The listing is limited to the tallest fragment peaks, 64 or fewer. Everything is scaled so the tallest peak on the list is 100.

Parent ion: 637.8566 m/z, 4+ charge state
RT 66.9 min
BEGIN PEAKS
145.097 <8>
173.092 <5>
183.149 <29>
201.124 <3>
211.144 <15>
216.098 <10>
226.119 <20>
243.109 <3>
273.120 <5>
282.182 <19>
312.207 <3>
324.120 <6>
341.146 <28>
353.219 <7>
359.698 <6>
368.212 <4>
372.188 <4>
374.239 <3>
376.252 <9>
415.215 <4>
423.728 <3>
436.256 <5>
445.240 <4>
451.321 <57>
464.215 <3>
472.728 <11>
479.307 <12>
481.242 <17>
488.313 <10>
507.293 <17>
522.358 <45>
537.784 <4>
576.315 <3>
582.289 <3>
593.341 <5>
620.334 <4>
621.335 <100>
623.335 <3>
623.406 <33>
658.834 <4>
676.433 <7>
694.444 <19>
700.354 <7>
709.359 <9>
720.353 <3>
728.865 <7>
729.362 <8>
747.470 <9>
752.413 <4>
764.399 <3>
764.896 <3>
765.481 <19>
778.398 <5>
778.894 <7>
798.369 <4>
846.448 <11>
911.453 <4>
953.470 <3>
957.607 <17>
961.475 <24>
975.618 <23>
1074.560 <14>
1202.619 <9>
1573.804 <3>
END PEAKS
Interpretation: (+304.21)-AMNPQDLQNTGVPIAATAK(+304.21)
ID confidence: 0.99
Mods: a TMTpro tag on the N-terminus and a TMTpro tag on K19
Formula: C98[13C]14H188N26[15N]4O34S
Theoretical neutral mass: 2547.3976 Da
Error: -0.1 ppm
Matched intensity: 80%
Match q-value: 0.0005
From protein: Rab3 GTPase-activating protein non-catalytic subunit (Rab3gap2, Q8BMG7)
Neutral mass: 2547.397 Da
Peak annotations:
BEGIN PEAKS
145.097 <8> [internal AT-CO]
173.092 <5> [internal AT]
183.149 <29> [internal PI-CO]
201.124 <3> [unknown]
211.144 <15> [internal PI]
216.098 <10> [internal NT]
226.119 <20> [internal PQ]
243.109 <3> [internal QN]
273.120 <5> [internal NTG]
282.182 <19> [internal PIA]
312.207 <3> [y3²⁺]
324.120 <6> [unknown]
341.146 <28> [internal PQD]
353.219 <7> [internal PIAA]
359.698 <6> [unknown]
368.212 <4> [unknown]
372.188 <4> [internal NTGV]
374.239 <3> [y5-H2O²⁺]
376.252 <9> [b1]
415.215 <4> [unknown]
423.728 <3> [unknown]
436.256 <5> [unknown]
445.240 <4> [unknown]
451.321 <57> [y1]
464.215 <3> [unknown]
472.728 <11> [unknown]
479.307 <12> [y7-H2O²⁺]
481.242 <17> [unknown]
488.313 <10> [y7²⁺]
507.293 <17> [b2]
522.358 <45> [y2]
537.784 <4> [unknown]
576.315 <3> [unknown]
582.289 <3> [internal PQDLQ]
593.341 <5> [a3]
620.334 <4> [unknown]
621.335 <100> [b3]
623.335 <3> [unknown]
623.406 <33> [y3]
658.834 <4> [unknown]
676.433 <7> [y4-H2O]
694.444 <19> [y4]
700.354 <7> [unknown]
709.359 <9> [unknown]
720.353 <3> [unknown]
728.865 <7> [unknown]
729.362 <8> [unknown]
747.470 <9> [y5-H2O]
752.413 <4> [unknown]
764.399 <3> [unknown]
764.896 <3> [unknown]
765.481 <19> [y5]
778.398 <5> [unknown]
778.894 <7> [unknown]
798.369 <4> [unknown]
846.448 <11> [b5]
911.453 <4> [unknown]
953.470 <3> [unknown]
957.607 <17> [y7-H2O]
961.475 <24> [b6]
975.618 <23> [y7]
1074.560 <14> [b7]
1202.619 <9> [b8]
1573.804 <3> [b12]
END PEAKS

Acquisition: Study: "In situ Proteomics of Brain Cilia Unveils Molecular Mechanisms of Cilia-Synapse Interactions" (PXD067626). Biological source: Mus musculus. Conditions of this sample: extract: streptavidin-enriched biotinylated proteins; fraction: fraction 8. The proteins were cleaved with trypsin. Frag. method: HCD.